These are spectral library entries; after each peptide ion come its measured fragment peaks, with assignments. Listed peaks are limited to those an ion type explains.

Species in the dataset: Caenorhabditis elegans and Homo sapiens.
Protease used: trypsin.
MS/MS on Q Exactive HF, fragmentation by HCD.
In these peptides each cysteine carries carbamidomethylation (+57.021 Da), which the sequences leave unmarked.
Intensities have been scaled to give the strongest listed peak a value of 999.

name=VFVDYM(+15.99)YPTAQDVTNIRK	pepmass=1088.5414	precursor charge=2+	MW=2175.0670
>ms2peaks
201.123/57 [internal-VT]
219.150/179 [a2+]
247.144/329 [b2+]
303.213/74 [y2+]
311.106/96 [internal-YM(+15.99)]
346.214/57 [b3+]
362.171/104 [internal-FVD]
378.165/112 [internal-VDY]
426.132/67 [internal-DYM(+15.99)]
461.237/57 [b4+]
621.836/58 [y11++]
631.389/60 [y5+]
703.367/53 [y12++]
707.333/56 [b6-CH4SO+]
730.456/130 [y6+]
771.341/65 [b6+]
845.476/87 [y7+]
956.466/62 [y16-H2O++]
973.526/64 [y8+]
1044.575/96 [y9+]
1056.532/131 [prec-CH4SO++]
1145.609/81 [y10+]
1225.642/54 [y11-NH3+]
1242.679/999 [y11+]
1405.744/330 [y12+]
1488.772/112 [y13-CH4SO+]
1552.770/79 [y13+]
1830.865/79 [y15+]
$$$$
Est. probability: 99%

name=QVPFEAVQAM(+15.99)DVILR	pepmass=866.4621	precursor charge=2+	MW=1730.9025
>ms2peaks
120.081/471 [immonium F]
175.119/523 [y1+]
200.140/999 [a2+]
210.124/248 [b2-H2O+]
228.134/357 [b2+]
288.202/133 [y2+]
348.154/145 [internal-FEA]
374.171/781 [internal-PFE]
401.286/126 [y3+]
445.208/674 [internal-PFEA]
500.356/233 [y4+]
544.281/135 [internal-PFEAV]
672.326/111 [b6+]
762.427/119 [y6+]
769.461/201 [y7-CH4SO+]
833.458/243 [y7+]
897.520/315 [y8-CH4SO+]
944.489/100 [y8-NH3+]
961.518/405 [y8+]
1060.590/236 [y9+]
1067.624/263 [y10-CH4SO+]
1131.621/244 [y10+]
1196.667/175 [y11-CH4SO+]
1260.663/200 [y11+]
1440.787/666 [y13-CH4SO+]
1504.793/334 [y13+]
$$$$
Est. probability: 99%

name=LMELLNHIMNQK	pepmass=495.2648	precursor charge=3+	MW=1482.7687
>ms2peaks
104.053/303 [immonium M]
110.072/373 [immonium H]
129.102/674 [y1-H2O+]
130.087/438 [y1-NH3+]
147.113/500 [y1+]
217.137/999 [a2+]
245.131/181 [b2+]
257.160/94 [y2-H2O+]
258.145/200 [y2-NH3+]
365.192/189 [internal-LNH]
374.173/184 [b3+]
385.700/130 [y6++]
389.212/158 [y3+]
434.210/90 [y7-NH3++]
442.721/128 [y7++]
478.278/116 [internal-LLNH]
499.270/93 [y8++]
520.256/253 [y4+]
555.804/99 [y9++]
633.336/160 [y5+]
685.847/79 [y11++]
770.396/140 [y6+]
884.441/189 [y7+]
997.531/114 [y8+]
$$$$
Est. probability: 99%